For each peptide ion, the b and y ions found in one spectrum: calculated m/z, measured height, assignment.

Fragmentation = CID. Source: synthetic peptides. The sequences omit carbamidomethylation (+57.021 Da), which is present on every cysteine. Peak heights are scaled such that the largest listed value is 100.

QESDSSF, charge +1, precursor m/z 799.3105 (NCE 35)
[671.252, 8.7] "y6"
[634.231, 100.0] "b6"
[547.199, 63.0] "b5"
[542.209, 69.6] "y5"
[460.167, 28.3] "b4"
[455.177, 2.2] "y4"
[345.140, 19.6] "b3"
[340.150, 17.4] "y3"
[258.108, 13.0] "b2"
[253.118, 4.3] "y2"

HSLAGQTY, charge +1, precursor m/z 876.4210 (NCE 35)
[739.362, 18.0] "y7"
[695.347, 91.0] "b7"
[652.330, 40.0] "y6"
[594.299, 100.0] "b6"
[539.246, 7.0] "y5"
[468.209, 2.0] "y4"
[466.241, 21.0] "b5"
[411.187, 3.0] "y3"
[409.219, 37.0] "b4"
[338.182, 14.0] "b3"
[283.129, 1.0] "y2"

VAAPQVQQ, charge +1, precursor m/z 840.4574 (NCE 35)
[694.388, 36.0] "b7"
[670.352, 36.0] "y6"
[599.315, 100.0] "y5"
[566.330, 29.0] "b6"
[467.261, 7.0] "b5"
[374.203, 2.0] "y3"
[275.135, 1.0] "y2"

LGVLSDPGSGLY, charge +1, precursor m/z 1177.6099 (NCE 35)
[1007.504, 2.0] "y10"
[996.536, 66.0] "b11"
[908.436, 4.0] "y9"
[883.452, 12.0] "b10"
[826.430, 13.0] "b9"
[795.352, 5.0] "y8"
[739.398, 4.0] "b8"
[708.320, 10.0] "y7"
[593.293, 100.0] "y6"
[585.324, 3.0] "b6"

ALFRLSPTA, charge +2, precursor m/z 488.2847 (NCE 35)
[886.515, 3.0] "b8"
[791.441, 19.0] "y7"
[688.414, 100.0] "b6"
[644.373, 3.0] "y6"
[601.382, 18.0] "b5"
[452.766, 6.0] "y8^2"
[443.761, 49.0] "b8^2"
[396.224, 2.0] "y7^2"
[393.237, 9.0] "b7^2"
[375.187, 16.0] "y4"
[344.711, 2.0] "b6^2"
[288.155, 76.0] "y3"
[191.103, 3.0] "y2"
[185.128, 7.0] "b2"

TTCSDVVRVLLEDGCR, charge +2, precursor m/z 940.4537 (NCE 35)
[1705.788, 7.0] "b15"
[1677.805, 1.0] "y14"
[1545.758, 2.0] "b14"
[1488.736, 100.0] "b13"
[1373.709, 26.0] "b12"
[1315.715, 2.0] "y11"
[1244.667, 11.0] "b11"
[1216.647, 3.0] "y10"
[1131.583, 8.0] "b10"
[1117.578, 1.0] "y9"
[1018.499, 5.0] "b9"
[961.477, 11.0] "y8"
[919.430, 33.0] "b8"
[862.409, 15.0] "y7"
[853.398, 5.0] "b15^2"
[839.406, 8.0] "y14^2"
[773.383, 1.0] "b14^2"
[763.329, 2.0] "b7"
[759.391, 5.0] "y13^2"
[749.325, 9.0] "y6"
[744.872, 2.0] "b13^2"
[715.875, 3.0] "y12^2"
[664.261, 3.0] "b6"
[658.361, 53.0] "y11^2"
[636.241, 8.0] "y5"
[622.837, 2.0] "b11^2"
[608.827, 3.0] "y10^2"
[566.295, 1.0] "b10^2"
[565.192, 3.0] "b5"
[559.293, 1.0] "y9^2"
[507.198, 18.0] "y4"
[392.171, 71.0] "y3"
[363.133, 1.0] "b3"

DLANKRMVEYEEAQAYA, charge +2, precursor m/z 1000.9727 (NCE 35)
[1748.827, 1.0] "b15"
[1677.790, 2.0] "b14"
[1587.747, 1.0] "y13"
[1549.732, 15.0] "b13"
[1478.694, 15.0] "b12"
[1459.652, 5.0] "y12"
[1349.652, 22.0] "b11"
[1303.551, 2.0] "y11"
[1220.609, 19.0] "b10"
[1073.442, 3.0] "y9"
[1057.546, 27.0] "b9"
[956.449, 100.0] "b16^2"
[944.400, 29.0] "y8"
[943.459, 57.0] "y16^2"
[928.503, 34.0] "b8"
[886.917, 19.0] "y15^2"
[874.917, 69.0] "b15^2"
[851.399, 3.0] "y14^2"
[839.399, 46.0] "b14^2"
[829.435, 9.0] "b7"
[794.377, 3.0] "y13^2"
[781.336, 6.0] "y7"
[775.369, 16.0] "b13^2"
[739.851, 6.0] "b12^2"
[730.330, 3.0] "y12^2"
[698.394, 8.0] "b6"
[675.330, 6.0] "b11^2"
[652.294, 4.0] "y6"
[610.808, 3.0] "b10^2"
[542.293, 2.0] "b5"
[529.277, 3.0] "b9^2"
[523.251, 4.0] "y5"
[452.214, 3.0] "y4"
[414.198, 1.0] "b4"

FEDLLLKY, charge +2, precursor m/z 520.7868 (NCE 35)
[893.498, 7.0] "y7"
[859.492, 42.0] "b7"
[764.455, 100.0] "y6"
[731.397, 61.0] "b6"
[649.428, 13.0] "y5"
[618.313, 29.0] "b5"
[536.344, 22.0] "y4"
[505.229, 14.0] "b4"
[430.250, 11.0] "b7^2"
[423.260, 32.0] "y3"
[392.145, 20.0] "b3"
[310.176, 36.0] "y2"
[277.118, 39.0] "b2"
[182.081, 35.0] "y1"

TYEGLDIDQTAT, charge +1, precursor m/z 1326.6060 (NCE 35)
[1225.558, 3.2] "y11"
[1207.548, 100.0] "b11"
[1136.511, 54.8] "b10"
[1062.495, 18.3] "y10"
[1035.463, 36.5] "b9"
[933.452, 10.8] "y9"
[907.404, 26.9] "b8"
[876.431, 3.2] "y8"
[792.377, 21.5] "b7"
[763.347, 4.3] "y7"
[679.293, 11.8] "b6"
[648.320, 3.2] "y6"
[564.266, 3.2] "b5"

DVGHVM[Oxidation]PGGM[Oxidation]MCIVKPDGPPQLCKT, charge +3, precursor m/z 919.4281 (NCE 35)
[1516.641, 15.8] "b14"
[1452.788, 8.8] "y13"
[1417.573, 7.0] "b13"
[1339.704, 5.3] "y12"
[1304.489, 3.5] "b12"
[1271.591, 3.5] "y23^2"
[1255.062, 17.5] "b23^2"
[1243.080, 3.5] "y22^2"
[1240.635, 19.3] "y11"
[1175.047, 45.6] "b22^2"
[1144.458, 7.0] "b11"
[1125.016, 50.9] "y20^2"
[1118.505, 12.3] "b21^2"
[1112.541, 84.2] "y10"
[1054.475, 3.5] "b20^2"
[1051.499, 100.0] "y19^2"
[1015.488, 5.3] "y9"
[1013.418, 5.3] "b10"
[1005.949, 5.3] "b19^2"
[1002.972, 12.3] "y18^2"
[974.462, 3.5] "y17^2"
[957.422, 5.3] "b18^2"
[945.951, 1.8] "y16^2"
[928.912, 15.8] "b17^2"
[900.461, 70.2] "y8"
[872.433, 10.5] "y15^2"
[871.398, 10.5] "b16^2"
[866.383, 7.0] "b9"
[843.439, 12.3] "y7"
[822.872, 5.3] "b15^2"
[809.361, 7.0] "b8"
[806.913, 5.3] "y14^2"
[758.824, 22.8] "b14^2"
[746.387, 5.3] "y6"
[726.898, 12.3] "y13^2"
[709.290, 19.3] "b13^2"
[670.356, 3.5] "y12^2"
[655.287, 43.8] "b6"
[652.748, 15.8] "b12^2"
[620.821, 8.8] "y11^2"
[572.733, 3.5] "b11^2"
[556.774, 5.3] "y10^2"
[521.275, 3.5] "y4"
[508.251, 28.1] "b5"
[507.213, 5.3] "b10^2"
[409.183, 19.3] "b4"
[408.191, 5.3] "y3"